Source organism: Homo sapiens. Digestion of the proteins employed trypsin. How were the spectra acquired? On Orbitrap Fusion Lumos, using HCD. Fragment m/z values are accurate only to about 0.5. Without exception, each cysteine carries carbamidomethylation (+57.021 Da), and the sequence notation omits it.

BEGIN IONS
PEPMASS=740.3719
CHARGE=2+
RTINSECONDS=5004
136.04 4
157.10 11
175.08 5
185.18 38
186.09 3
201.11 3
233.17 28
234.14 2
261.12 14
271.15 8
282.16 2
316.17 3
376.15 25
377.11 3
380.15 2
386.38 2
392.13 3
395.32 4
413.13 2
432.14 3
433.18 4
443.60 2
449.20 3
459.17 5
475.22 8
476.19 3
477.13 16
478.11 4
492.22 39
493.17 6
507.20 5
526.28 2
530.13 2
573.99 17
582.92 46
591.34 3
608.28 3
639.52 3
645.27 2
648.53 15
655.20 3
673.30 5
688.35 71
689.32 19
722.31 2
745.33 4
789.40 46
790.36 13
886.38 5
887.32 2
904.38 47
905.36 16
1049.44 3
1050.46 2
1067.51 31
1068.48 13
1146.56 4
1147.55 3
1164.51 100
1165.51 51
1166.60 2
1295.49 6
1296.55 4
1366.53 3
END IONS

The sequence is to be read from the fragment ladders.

From precursor m/z 740.3719 and charge 2+, the neutral mass comes to 1478.729 Da.

With water plus a proton (19.018) as the starting point, the y ladder from the C-terminus reads:
y1 175.08: +156.06 = R
y? 492.22: +317.14 = a gap (could be M + W, in either order)
y? 591.34: +99.12 = V
y? 688.35: +97.01 = P
y? 789.40: +101.05 = T
y? 904.38: +114.98 = D
y? 1067.51: +163.13 = Y
y? 1164.51: +97.00 = P
y? 1295.49: +130.98 = M
y? 1366.53: +71.04 = A
Intact peptide (MH+) less the final y ion: 113.21 = L/I

Series: b; read from: N-terminus; start: a proton (1.007):
b2 185.18: +184.17 = a gap (could be A + L/I, or P + S, in either order)
b3 316.17: +130.99 = M
b4 413.13: +96.96 = P

From these steps alone: LAMPYDTPV[317.14]R. Each L may be isoleucine.

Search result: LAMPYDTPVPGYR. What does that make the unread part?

- PGY: calculated 317.138, observed 317.14
Calculated mass 1478.723 Da; observed 1478.729 Da.

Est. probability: 99%
Assigned peaks:
136.04 → imm Y
157.10 → a2 or y1-H2O
175.08 → y1
185.18 → b2
316.17 → b3
413.13 → b4
475.22 → y4-NH3
476.19 → y4-NH3 13C
492.22 → y4
493.17 → y4 13C
573.99 → y10-H2O 2+
582.92 → y10 2+
591.34 → y5
648.53 → y11 2+
673.30 → b6-H2O
688.35 → y6
689.32 → y6 13C
789.40 → y7
790.36 → y7 13C
886.38 → y8-H2O
904.38 → y8
905.36 → y8 13C
1049.44 → y9-H2O
1067.51 → y9
1068.48 → y9 13C
1146.56 → y10-H2O
1164.51 → y10
1165.51 → y10 13C
1295.49 → y11
1296.55 → y11 13C
1366.53 → y12